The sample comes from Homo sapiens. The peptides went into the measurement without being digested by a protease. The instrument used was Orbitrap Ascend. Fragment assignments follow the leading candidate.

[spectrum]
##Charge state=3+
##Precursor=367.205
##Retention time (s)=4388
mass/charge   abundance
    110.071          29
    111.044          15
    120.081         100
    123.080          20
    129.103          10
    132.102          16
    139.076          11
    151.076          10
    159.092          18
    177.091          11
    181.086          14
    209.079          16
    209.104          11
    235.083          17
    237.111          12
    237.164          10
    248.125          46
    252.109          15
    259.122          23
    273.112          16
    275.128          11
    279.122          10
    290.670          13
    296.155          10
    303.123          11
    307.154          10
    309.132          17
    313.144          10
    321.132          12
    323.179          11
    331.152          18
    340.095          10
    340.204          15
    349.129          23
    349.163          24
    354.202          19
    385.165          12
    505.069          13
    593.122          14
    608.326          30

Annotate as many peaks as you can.
imm F 120.081; b4 2+ 248.125; b5 608.326; imm H 110.071; b6 2+ 354.202; b2-NH3 235.083; y1 132.102; b2 252.109; b3-H2O 321.132; b5-NH3 2+ 296.155

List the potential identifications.
* NHSRIVFNL	near certain